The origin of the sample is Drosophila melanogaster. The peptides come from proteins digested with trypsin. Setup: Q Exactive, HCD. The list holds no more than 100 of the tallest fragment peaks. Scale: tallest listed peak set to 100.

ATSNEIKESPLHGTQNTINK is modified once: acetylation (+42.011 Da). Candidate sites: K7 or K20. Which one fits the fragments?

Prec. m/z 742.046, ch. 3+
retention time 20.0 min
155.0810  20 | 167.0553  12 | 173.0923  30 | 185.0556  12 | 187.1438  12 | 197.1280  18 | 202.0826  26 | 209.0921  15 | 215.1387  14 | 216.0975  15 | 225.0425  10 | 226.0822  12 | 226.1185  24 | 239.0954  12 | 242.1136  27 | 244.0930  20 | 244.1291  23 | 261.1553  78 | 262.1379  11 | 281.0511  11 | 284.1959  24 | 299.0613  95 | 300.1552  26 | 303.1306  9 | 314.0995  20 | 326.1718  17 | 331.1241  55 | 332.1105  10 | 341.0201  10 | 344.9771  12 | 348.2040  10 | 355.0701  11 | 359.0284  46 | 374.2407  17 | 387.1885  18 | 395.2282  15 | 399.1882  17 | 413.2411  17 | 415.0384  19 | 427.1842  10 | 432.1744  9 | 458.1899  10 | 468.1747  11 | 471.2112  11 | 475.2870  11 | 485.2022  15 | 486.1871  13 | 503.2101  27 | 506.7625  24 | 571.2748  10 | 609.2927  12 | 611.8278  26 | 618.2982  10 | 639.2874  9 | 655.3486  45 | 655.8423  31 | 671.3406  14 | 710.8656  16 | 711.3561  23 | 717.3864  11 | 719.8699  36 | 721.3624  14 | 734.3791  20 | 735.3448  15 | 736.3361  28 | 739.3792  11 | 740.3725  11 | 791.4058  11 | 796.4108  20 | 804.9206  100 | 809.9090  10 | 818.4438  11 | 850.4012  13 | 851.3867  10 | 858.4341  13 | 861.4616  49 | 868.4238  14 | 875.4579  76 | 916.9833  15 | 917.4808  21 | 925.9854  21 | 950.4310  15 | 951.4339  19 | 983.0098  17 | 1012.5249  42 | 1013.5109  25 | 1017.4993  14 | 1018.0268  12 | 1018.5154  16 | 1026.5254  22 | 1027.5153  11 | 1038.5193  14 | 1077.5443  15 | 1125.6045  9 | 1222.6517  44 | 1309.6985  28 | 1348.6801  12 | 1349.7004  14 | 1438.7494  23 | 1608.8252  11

For y2 at 261.1553, y12++ at 655.3486 and y8 at 875.4579, K7 gives a match and placement on K20 gives none. Localized to K7: ATSNEIK(ac)ESPLHGTQNTINK.

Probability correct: 99%
Assigned peaks:
261.16 → y2
374.24 → y3
475.29 → y4
717.39 → y6
818.44 → y7
875.46 → y8
1012.52 → y9
506.76 → y9++
1125.60 → y10
1222.65 → y11
611.83 → y11++
1309.70 → y12
655.35 → y12++
1438.75 → y13
719.87 → y13++
1608.83 → y14
804.92 → y14++
861.46 → y15++
925.99 → y16++
983.01 → y17++
1026.53 → y18++
173.09 → b2
503.21 → b5
244.13 → y2-NH3
858.43 → y8-NH3
710.87 → y13-H2O++
711.36 → y13-NH3++
796.41 → y14-NH3++
916.98 → y16-H2O++
917.48 → y16-NH3++
155.08 → b2-H2O
242.11 → b3-H2O
485.20 → b5-H2O
486.19 → b5-NH3
187.14 → TI-CO internal
197.13 → TI-H2O internal
202.08 → SN internal
215.14 → TI internal
216.10 → NT internal
226.08 → NE-H2O internal
244.09 → NE internal
284.20 → IK(ac) internal
300.16 → K(ac)E internal
303.13 → TSN internal
331.12 → SNE internal
348.20 → PLH internal
387.19 → K(ac)ES internal
395.23 → EIK(ac)-H2O internal
413.24 → EIK(ac) internal
432.17 → TSNE internal